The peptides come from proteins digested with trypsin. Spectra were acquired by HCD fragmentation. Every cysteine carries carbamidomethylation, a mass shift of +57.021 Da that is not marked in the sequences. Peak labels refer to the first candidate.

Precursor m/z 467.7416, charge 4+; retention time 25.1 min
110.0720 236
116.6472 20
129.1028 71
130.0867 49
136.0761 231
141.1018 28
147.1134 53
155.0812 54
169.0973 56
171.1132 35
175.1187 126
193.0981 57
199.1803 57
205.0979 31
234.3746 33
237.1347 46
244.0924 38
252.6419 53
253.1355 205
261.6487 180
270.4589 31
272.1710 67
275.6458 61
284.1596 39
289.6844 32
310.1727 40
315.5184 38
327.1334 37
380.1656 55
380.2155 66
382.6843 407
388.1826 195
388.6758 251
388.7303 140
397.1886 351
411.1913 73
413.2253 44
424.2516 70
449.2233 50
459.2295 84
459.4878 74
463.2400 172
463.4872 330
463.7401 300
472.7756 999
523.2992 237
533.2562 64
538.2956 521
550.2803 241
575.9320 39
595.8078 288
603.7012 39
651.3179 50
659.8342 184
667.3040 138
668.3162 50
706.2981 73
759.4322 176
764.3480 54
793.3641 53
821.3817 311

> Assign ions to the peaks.
472.7756 (y9++) | 538.2956 (y10++) | 397.1886 (b6++) | 463.4872 (precursor-NH3++++) | 463.7401 (precursor-NH3++++ isotope) | 595.8078 (y11++) | 388.6758 (b6-NH3++) | 550.2803 (b4) | 523.2992 (y5) | 110.0720 (immonium H) | 388.1826 (b6-H2O++) | 659.8342 (y12++) | 759.4322 (y7-NH3) | 463.2400 (precursor-H2O++++) | 388.7303 (y7++) | 175.1187 (y1) | 424.2516 (y8++) | 272.1710 (y2) | 380.2155 (y7-NH3++) | 533.2562 (b4-NH3) | 275.6458 (b4++) | 169.0973 (int(PA)) | 155.0812 (int(PG)) | 793.3641 (b6) | 651.3179 (y12-NH3++) | 449.2233 (b11+++) | 413.2253 (b3) | 315.5184 (y9+++) | 244.0924 (int(QD)) | 141.1018 (int(PA-CO))

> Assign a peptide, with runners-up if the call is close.
QRQHQDMPAPRPPGPR [99%]

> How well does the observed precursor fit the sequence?
Theory gives m/z 467.7419; the error is then -0.6 ppm.